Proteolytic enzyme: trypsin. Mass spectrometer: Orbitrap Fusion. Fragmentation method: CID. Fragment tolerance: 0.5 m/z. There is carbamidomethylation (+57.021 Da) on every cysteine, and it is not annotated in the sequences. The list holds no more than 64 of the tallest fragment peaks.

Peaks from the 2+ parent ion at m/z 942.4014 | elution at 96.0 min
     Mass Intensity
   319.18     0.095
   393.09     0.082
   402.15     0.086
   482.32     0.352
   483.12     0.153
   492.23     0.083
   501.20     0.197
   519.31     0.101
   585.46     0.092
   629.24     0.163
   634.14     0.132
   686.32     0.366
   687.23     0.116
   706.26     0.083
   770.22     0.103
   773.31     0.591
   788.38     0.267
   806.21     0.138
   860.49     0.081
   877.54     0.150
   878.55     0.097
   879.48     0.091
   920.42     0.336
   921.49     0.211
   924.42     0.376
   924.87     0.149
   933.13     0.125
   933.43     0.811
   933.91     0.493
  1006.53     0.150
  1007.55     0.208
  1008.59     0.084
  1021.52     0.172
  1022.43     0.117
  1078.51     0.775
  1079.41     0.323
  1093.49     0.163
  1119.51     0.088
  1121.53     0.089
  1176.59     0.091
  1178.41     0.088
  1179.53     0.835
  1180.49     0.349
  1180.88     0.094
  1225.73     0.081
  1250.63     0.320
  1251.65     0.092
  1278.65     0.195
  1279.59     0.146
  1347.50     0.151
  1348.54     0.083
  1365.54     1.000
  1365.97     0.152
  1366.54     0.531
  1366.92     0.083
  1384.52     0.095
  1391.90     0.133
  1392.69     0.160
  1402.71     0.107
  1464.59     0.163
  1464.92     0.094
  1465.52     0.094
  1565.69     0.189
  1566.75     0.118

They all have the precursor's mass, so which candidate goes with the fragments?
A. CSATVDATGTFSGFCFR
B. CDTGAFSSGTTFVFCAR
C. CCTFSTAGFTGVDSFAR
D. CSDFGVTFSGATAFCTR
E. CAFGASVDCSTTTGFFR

Pick A, CSATVDATGTFSGFCFR.

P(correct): 0.99
Interpreted peaks:
y3 482.32
y4 629.24
y5 686.32
y6 773.31
y7 920.42
y8 1021.52
y9 1078.51
y10 1179.53
y11 1250.63
y12 1365.54
y13 1464.59
y14 1565.69
b3 319.18
b5 519.31
b6 634.14
b8 806.21
b14 1402.71
b4-H2O 402.15
b5-H2O 501.20
b8-H2O 788.38
b11-H2O 1093.49
b14-H2O 1384.52
parent-H2O++ 933.43
y3 isotope 483.12
y7 isotope 921.49
y8 isotope 1022.43
y9 isotope 1079.41
y10 isotope 1180.49
y11 isotope 1251.65
y14 isotope 1566.75